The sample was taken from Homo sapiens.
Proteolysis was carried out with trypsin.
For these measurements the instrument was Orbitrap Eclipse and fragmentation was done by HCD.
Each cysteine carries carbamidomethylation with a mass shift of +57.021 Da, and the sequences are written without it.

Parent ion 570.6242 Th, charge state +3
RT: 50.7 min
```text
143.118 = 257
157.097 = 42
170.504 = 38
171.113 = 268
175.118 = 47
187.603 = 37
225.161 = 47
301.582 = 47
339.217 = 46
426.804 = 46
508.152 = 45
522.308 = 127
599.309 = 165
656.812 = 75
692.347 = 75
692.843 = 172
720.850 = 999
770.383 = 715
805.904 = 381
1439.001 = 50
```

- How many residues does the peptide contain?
  The peptide has 16 residues.

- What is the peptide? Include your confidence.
  VAVGADAFERGDFSLR
Conf.: very strong

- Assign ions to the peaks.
  175.12 y1 +R, 522.31 y4 +FSL, 599.31 y10++, 656.81 y11++ +D, 692.35 y12++ +A, 720.85 y13++ +G, 770.38 y14++ +V, 805.90 y15++ +A, 171.11 b2 +VA, 143.12 a2, 157.10 int VG

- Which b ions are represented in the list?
  b2.

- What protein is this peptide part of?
  Matrix remodeling-associated protein 8 (MXRA8, Q9BRK3), residues 243 to 258.

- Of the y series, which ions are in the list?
  y1, y4, y10, y11, y12, y13, y14 and y15.

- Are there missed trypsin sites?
  It contains 1, located after R10.